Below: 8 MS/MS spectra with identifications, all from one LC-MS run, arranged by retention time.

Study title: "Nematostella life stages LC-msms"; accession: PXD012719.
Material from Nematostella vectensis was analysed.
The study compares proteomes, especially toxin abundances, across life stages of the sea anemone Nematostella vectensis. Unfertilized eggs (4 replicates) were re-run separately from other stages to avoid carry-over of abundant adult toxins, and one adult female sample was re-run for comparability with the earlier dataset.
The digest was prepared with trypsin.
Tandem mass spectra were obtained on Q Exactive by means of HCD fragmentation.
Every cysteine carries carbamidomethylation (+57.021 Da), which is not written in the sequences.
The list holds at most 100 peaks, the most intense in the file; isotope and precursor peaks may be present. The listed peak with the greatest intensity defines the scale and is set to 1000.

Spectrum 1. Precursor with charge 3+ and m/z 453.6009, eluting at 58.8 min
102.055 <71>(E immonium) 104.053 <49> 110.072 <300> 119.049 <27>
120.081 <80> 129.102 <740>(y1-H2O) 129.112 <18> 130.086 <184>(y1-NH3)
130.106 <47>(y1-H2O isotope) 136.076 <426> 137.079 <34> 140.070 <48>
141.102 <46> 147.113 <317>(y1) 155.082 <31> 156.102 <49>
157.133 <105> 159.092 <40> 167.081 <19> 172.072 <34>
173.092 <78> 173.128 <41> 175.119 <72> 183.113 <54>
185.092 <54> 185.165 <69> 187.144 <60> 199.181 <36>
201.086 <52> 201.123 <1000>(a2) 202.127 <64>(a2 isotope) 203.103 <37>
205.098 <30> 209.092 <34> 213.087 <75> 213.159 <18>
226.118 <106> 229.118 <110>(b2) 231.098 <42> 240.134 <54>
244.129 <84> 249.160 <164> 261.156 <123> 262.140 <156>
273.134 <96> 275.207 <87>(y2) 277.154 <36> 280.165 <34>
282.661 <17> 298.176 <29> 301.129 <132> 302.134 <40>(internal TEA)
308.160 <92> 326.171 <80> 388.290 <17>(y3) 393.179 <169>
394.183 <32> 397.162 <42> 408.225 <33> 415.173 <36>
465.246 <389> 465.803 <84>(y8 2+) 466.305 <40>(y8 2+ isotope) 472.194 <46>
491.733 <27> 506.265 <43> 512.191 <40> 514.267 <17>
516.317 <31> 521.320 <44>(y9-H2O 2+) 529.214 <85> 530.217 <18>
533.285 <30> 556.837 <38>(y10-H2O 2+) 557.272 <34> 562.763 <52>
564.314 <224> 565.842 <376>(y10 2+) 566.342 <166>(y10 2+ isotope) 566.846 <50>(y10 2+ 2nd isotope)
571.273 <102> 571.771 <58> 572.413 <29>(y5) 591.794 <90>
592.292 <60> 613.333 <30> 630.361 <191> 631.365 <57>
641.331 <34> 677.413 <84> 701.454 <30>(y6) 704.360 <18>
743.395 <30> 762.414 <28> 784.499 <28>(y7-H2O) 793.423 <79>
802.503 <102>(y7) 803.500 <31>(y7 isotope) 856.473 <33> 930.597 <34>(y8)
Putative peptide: DIAEKTEALIKK, probability 0.99
Intensity explained: 40%; Observed mass: 1357.781 Da

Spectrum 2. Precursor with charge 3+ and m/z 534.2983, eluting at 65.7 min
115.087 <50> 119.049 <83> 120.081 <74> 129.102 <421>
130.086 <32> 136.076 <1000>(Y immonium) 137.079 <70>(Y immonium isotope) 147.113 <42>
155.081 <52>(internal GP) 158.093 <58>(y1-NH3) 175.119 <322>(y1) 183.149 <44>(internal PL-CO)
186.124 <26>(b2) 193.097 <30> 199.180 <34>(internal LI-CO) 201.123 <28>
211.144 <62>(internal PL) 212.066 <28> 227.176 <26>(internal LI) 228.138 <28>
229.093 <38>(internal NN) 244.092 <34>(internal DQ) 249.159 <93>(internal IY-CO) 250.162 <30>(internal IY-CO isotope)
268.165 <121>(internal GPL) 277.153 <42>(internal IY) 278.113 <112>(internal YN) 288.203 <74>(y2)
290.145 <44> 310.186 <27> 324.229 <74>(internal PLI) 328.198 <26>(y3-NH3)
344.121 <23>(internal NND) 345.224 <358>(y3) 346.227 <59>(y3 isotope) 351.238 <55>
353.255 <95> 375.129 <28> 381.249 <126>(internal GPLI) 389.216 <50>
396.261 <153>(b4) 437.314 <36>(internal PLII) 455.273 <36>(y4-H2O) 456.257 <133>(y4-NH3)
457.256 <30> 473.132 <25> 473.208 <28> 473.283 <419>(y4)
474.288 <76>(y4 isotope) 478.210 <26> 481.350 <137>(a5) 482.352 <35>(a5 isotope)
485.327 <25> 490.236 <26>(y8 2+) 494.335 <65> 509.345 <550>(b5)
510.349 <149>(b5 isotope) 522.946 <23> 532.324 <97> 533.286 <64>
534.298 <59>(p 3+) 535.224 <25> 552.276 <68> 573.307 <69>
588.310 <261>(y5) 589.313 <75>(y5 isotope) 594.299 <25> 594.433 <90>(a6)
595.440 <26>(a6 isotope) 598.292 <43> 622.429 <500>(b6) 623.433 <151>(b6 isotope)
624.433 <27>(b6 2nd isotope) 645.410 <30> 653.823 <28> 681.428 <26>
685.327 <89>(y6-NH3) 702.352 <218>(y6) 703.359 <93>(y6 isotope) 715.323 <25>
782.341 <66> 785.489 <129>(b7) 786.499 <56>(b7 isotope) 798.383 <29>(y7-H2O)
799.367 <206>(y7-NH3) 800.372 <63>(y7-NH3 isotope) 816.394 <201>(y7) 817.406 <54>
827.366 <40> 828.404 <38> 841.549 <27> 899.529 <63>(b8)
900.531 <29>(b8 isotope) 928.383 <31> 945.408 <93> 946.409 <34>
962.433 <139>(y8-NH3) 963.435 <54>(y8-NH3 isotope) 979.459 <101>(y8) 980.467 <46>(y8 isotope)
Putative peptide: KGPLIIYNNDQGLR, probability 0.99
Intensity explained: 77%; Observed mass: 1599.873 Da

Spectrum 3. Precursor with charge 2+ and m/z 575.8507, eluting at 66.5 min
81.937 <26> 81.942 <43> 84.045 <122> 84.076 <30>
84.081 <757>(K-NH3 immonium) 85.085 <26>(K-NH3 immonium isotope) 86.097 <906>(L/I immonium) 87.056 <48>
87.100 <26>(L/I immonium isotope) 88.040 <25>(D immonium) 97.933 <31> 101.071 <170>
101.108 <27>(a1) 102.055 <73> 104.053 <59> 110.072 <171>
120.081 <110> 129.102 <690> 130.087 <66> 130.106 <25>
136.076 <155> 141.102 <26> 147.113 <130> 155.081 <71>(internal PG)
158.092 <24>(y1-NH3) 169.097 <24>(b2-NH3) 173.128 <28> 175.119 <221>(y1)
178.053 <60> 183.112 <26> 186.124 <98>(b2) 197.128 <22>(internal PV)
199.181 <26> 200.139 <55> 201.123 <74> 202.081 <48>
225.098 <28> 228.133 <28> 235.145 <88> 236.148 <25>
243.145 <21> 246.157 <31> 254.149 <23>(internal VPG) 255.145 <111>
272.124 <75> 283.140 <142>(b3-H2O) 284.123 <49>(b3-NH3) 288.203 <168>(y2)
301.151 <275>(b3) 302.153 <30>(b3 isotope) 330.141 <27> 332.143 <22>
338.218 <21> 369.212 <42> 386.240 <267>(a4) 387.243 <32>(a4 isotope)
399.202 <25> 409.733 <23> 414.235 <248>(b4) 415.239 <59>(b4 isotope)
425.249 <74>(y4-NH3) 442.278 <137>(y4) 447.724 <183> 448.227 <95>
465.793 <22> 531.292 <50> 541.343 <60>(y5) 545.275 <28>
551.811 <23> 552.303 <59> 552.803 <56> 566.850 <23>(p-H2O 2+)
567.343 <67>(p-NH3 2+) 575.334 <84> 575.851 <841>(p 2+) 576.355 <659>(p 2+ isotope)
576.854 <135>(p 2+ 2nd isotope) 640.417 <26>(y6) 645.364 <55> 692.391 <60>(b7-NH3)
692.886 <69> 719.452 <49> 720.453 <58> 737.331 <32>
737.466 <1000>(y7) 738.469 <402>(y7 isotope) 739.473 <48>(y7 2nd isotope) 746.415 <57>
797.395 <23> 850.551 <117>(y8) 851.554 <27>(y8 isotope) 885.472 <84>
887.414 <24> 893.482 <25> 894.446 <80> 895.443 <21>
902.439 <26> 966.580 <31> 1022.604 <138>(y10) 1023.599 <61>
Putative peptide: KGDIPVVPGLR, probability 0.99
Intensity explained: 64%; Observed mass: 1149.687 Da

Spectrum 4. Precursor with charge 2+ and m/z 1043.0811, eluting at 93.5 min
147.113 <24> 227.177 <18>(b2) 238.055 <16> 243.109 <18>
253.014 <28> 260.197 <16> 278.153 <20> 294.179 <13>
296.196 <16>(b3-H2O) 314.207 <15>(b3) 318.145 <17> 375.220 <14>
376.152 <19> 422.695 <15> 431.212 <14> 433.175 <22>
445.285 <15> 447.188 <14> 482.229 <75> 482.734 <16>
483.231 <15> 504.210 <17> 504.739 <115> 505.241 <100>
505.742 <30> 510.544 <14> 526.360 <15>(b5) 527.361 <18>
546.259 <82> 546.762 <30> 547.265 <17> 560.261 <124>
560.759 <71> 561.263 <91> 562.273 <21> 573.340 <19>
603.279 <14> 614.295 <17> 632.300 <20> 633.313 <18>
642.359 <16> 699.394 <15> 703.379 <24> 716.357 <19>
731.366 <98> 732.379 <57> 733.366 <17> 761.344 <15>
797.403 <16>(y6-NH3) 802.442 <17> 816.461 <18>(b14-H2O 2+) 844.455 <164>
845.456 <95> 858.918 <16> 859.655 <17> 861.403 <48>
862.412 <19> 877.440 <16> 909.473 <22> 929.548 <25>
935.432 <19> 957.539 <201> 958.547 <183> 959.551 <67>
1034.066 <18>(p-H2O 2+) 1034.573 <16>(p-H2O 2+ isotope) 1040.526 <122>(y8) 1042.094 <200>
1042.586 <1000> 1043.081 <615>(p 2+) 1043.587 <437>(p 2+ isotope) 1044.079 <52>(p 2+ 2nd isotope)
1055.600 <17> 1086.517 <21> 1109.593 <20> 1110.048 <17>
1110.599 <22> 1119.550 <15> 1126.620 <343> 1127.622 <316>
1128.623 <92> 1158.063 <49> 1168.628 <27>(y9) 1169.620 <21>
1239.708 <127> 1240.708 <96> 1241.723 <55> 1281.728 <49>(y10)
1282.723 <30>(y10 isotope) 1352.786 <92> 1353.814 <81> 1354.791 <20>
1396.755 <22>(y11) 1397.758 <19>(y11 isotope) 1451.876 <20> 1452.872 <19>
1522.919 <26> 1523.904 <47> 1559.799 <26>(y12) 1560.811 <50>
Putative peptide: LLSLVYDIKPELHQNFR, probability 0.90
Intensity explained: 23%; Observed mass: 2084.148 Da

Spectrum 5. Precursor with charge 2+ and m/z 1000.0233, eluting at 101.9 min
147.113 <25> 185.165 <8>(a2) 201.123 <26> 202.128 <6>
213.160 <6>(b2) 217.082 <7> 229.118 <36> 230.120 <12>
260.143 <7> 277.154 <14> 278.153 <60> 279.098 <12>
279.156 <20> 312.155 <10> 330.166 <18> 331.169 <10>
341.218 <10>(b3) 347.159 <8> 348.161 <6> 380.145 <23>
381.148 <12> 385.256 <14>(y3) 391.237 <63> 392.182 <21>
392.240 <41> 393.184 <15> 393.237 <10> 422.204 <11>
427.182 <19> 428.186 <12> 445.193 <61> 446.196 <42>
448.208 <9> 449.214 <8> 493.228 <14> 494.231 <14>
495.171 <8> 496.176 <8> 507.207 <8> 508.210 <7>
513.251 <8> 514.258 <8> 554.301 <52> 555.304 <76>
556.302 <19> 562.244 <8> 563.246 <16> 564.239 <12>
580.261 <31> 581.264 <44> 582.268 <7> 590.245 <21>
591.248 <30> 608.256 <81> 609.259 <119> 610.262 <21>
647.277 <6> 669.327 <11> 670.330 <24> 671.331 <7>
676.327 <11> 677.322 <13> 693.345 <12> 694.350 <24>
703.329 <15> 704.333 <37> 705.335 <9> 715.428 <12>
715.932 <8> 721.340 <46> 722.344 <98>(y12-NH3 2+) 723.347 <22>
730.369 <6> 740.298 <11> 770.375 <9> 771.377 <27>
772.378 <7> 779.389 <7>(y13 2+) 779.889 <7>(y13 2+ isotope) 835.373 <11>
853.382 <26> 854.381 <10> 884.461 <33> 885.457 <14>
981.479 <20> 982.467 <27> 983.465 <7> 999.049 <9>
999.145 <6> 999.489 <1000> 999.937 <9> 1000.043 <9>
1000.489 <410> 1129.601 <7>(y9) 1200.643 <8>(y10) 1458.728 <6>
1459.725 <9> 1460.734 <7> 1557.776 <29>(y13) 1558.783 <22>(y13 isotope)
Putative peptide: IVQTPEMACELTLQPIR, probability 0.90
Intensity explained: 6%; Observed mass: 1998.032 Da

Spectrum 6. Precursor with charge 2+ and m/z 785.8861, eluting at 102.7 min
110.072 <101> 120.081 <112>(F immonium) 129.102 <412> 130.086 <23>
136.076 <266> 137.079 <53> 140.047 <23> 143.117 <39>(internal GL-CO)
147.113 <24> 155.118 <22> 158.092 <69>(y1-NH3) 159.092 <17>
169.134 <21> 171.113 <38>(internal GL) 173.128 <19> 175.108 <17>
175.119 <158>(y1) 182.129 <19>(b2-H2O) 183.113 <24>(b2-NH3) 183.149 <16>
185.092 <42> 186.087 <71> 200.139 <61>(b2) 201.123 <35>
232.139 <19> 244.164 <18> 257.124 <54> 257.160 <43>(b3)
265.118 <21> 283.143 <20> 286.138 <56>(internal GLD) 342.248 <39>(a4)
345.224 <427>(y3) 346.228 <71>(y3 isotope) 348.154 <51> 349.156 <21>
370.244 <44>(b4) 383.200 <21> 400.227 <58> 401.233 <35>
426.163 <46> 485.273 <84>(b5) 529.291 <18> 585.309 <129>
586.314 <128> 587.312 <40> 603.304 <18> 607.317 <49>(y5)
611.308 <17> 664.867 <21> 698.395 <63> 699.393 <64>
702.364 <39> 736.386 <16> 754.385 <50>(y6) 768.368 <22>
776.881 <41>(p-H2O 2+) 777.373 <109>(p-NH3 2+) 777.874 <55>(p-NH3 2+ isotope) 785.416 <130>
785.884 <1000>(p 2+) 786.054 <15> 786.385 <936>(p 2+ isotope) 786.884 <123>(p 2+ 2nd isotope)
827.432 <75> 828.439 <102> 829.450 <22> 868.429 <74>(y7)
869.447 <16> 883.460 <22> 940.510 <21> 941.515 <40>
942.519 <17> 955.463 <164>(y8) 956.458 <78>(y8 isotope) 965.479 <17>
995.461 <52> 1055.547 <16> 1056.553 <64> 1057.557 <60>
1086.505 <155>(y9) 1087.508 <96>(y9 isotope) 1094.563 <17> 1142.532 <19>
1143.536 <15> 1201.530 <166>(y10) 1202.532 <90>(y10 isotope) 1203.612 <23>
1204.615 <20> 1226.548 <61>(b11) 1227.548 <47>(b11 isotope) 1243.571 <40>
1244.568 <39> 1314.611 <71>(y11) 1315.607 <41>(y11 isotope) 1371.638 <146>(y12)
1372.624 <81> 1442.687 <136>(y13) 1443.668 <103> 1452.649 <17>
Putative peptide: KAGLDMSNFFDGIR, probability 0.99
Intensity explained: 61%; Observed mass: 1569.758 Da

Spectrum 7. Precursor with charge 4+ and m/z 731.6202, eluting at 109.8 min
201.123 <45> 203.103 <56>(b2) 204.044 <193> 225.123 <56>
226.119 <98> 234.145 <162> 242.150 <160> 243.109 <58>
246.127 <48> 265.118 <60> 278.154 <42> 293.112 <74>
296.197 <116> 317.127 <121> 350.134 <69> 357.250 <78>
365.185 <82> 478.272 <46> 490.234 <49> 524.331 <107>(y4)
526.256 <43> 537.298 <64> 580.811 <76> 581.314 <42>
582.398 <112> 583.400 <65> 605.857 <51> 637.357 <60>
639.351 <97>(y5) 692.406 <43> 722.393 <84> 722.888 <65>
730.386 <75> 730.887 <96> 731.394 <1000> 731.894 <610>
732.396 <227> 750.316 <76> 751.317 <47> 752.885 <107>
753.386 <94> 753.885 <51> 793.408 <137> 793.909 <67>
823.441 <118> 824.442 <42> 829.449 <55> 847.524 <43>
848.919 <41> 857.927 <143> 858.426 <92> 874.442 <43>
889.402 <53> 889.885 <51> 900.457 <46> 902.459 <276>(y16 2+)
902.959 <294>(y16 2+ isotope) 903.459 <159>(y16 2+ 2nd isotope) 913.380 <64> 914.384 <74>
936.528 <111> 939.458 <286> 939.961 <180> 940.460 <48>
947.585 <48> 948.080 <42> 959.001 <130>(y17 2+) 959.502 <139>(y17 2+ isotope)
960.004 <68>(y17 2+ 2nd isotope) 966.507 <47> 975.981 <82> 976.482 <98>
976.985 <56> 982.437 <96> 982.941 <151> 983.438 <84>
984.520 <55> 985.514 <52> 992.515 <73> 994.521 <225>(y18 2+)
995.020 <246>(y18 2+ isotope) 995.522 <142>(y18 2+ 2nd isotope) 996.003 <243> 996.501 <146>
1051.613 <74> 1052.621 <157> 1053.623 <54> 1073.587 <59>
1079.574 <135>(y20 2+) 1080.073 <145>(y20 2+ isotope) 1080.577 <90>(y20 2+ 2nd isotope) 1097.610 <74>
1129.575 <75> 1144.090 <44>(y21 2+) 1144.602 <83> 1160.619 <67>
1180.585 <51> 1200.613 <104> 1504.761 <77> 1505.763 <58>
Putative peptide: TTDGVYEGIAIGGDRYPGTTFIDHVLR, probability 0.90
Intensity explained: 22%; Observed mass: 2922.452 Da

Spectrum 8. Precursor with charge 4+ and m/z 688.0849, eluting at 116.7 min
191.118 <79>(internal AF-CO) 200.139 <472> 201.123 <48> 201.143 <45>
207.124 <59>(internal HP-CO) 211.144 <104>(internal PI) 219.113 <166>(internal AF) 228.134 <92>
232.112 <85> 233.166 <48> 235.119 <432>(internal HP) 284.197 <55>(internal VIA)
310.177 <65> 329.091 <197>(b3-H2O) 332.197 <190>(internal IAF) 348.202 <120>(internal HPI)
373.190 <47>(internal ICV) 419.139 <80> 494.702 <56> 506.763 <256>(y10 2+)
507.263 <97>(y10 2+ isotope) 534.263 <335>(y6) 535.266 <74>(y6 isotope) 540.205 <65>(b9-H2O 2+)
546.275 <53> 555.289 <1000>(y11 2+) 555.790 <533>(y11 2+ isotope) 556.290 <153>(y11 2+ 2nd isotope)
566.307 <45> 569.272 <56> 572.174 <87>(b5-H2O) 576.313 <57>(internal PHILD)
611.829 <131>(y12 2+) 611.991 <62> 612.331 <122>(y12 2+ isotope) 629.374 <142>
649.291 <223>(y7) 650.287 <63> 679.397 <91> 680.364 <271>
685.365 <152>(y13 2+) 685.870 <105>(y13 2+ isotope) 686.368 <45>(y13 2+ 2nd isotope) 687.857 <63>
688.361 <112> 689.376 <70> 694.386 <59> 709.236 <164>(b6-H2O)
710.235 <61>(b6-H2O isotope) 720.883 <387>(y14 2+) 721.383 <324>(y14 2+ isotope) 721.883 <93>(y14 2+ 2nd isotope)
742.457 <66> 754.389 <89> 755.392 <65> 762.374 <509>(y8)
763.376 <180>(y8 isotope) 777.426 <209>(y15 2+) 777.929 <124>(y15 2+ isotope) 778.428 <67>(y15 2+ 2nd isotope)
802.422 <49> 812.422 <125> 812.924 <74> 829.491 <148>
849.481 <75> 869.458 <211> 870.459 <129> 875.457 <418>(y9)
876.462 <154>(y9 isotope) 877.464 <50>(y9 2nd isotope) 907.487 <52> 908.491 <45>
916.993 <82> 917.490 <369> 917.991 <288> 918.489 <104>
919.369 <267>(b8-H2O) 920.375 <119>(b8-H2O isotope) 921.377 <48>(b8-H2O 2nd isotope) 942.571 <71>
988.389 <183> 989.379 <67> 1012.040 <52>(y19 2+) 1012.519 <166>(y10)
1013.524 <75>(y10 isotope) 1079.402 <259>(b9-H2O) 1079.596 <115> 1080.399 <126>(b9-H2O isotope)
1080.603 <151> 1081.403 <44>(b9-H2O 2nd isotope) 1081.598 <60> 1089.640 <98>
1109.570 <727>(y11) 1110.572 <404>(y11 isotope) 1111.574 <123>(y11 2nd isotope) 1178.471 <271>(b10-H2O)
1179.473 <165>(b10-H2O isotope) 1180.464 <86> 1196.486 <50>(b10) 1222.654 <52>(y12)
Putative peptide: EGCNEHPICVIAFLPHILDSGASGR, probability 0.99
Intensity explained: 68%; Observed mass: 2748.310 Da